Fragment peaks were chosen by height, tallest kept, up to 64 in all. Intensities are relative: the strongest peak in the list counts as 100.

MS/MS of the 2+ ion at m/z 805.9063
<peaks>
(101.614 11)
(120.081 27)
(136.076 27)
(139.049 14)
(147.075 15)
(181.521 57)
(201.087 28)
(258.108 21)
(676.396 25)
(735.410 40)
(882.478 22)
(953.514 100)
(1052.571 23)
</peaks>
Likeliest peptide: AEEQTVAFFAEQLK
Confidence: fairly high, 90%
PTMs: none
Molecular formula: C73H111N17O24
Precursor mass error: -0.5 ppm
Share of listed intensity explained: 64%
Taxon: Toxoplasma gondii
Interpreted peaks:
735.410	y6
882.478	y7 +F
953.514	y8 +A
1052.571	y9 +V
201.087	b2 +AE
258.108	internal-EQ
120.081	imm(F)

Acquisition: Sample origin: Toxoplasma gondii ME49. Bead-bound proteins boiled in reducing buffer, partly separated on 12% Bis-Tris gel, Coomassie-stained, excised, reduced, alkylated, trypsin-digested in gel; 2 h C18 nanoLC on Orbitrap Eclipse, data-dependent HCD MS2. Recorded for this sample: strain: ME49; extract: in-gel tryptic digest. Digestion protease: trypsin. Analysis was carried out on Orbitrap Eclipse.